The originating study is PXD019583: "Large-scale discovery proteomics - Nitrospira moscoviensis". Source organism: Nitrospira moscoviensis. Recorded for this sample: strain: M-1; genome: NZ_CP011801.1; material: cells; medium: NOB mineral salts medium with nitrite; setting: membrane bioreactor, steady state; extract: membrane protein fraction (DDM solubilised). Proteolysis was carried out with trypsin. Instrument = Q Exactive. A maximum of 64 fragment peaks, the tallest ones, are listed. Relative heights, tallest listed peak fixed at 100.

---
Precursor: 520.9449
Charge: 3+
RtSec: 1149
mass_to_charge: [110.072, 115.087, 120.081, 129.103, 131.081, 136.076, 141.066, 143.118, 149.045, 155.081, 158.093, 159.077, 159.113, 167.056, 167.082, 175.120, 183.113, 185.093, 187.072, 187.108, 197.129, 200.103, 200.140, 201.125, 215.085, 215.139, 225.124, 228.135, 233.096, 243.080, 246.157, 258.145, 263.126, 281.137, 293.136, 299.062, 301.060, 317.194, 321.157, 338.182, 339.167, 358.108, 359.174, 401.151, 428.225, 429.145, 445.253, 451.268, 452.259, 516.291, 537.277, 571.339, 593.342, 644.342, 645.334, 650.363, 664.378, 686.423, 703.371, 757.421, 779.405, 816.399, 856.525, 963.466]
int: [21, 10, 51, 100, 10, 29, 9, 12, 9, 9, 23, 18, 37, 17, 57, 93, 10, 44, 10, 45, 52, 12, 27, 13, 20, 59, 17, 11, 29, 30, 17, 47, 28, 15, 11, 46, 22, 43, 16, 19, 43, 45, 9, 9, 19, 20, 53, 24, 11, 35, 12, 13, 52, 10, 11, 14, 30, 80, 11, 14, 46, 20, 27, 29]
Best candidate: ELNLKFGNEAQAAR
How sure: confident
Competing matches: nothing close
Modified residues: none
Formula: C67H109N21O22
Monoisotopic mass: 1559.8056 Da
Precursor error: +4.6 ppm
Intensity explained: 29%
Cleavages seen: 8 of 13
Neutral mass: 1559.813 Da
Stretches of unproven order: E1-K5, G7-N8
Interpreted peaks:
120.081: imm(F)
158.093: y1-NH3
175.120: y1
215.139: a2
225.124: b2-H2O
246.157: y2
317.194: y3
339.167: b3-H2O
428.225: y4-NH3
445.253: y4
516.291: y5
537.277: y10-H2O++
645.334: y6
816.399: y8
963.466: y9
Apparently also in the isolation window: EMDAAALYR (2+, m/z 520.25): y2 338.182, y3 451.268, y5 593.342, y6 664.378, y7 779.405